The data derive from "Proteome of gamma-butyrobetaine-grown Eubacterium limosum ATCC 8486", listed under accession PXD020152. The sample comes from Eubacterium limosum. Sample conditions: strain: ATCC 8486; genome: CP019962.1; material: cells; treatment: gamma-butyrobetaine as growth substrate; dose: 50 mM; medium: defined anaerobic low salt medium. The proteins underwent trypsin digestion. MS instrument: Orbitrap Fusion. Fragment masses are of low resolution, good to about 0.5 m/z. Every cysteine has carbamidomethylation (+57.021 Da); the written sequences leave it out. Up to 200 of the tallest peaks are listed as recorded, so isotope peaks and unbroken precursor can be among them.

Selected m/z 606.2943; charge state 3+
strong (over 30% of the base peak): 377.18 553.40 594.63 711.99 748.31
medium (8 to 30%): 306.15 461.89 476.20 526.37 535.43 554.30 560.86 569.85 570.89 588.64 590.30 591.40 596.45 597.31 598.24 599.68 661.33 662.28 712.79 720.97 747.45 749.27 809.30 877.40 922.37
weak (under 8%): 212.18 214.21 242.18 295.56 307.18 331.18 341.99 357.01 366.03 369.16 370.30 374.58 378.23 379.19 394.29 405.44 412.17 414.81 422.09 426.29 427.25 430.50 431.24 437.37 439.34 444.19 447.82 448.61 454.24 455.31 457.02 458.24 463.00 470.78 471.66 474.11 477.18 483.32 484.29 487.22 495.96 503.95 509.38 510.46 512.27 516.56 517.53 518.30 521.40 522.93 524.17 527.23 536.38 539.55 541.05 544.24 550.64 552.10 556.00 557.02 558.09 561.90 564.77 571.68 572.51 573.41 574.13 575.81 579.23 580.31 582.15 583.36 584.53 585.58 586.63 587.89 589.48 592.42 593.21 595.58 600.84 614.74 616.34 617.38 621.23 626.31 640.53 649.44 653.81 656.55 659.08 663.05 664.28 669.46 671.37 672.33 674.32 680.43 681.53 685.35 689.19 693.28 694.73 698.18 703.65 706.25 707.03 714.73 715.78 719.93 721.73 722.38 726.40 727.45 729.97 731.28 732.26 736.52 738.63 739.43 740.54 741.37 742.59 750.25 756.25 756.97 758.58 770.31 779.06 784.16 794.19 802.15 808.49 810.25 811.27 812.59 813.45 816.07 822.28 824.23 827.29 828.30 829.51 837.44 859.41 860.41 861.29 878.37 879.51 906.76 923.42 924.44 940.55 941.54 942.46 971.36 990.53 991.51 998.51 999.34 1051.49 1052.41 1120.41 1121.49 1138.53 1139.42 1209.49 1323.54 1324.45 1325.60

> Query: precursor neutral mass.
(m/z − 1.00728) × 3 = 1815.861 Da.

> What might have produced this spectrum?
EGDKWPNIESANVAMR
How sure: 0.99

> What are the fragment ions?
y2	306.15
y3	377.18
y4	476.20
y5	590.30
y6	661.33
y7	748.31
y8	877.40
y8 2+	439.34
b8	940.55
b8 2+	470.78
b9 2+	535.43
b12 2+	671.37
b13 2+	720.97
b4-H2O	412.17
b7-H2O	809.30
b8-H2O	922.37
b8-H2O 2+	461.89
b9-H2O	1051.49
b9-H2O 2+	526.37
b10-H2O 2+	569.85
b12-H2O 2+	662.28
b13-H2O 2+	711.99
b14-H2O 2+	747.45
y3 isotope	378.23
y4 isotope	477.18
y7 isotope	749.27
b7-H2O isotope	810.25
y8 isotope	878.37

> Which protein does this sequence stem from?
Isocitrate dehydrogenase (B2M23_14810, A0AAC9W3J3), residues 124 to 139; the same sequence is also encoded elsewhere (other genes: 2).

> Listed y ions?
y2, y3, y4, y5, y6, y7 and y8.

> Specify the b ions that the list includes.
b8, b9, b12 and b13.

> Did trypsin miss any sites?
1, located after K4.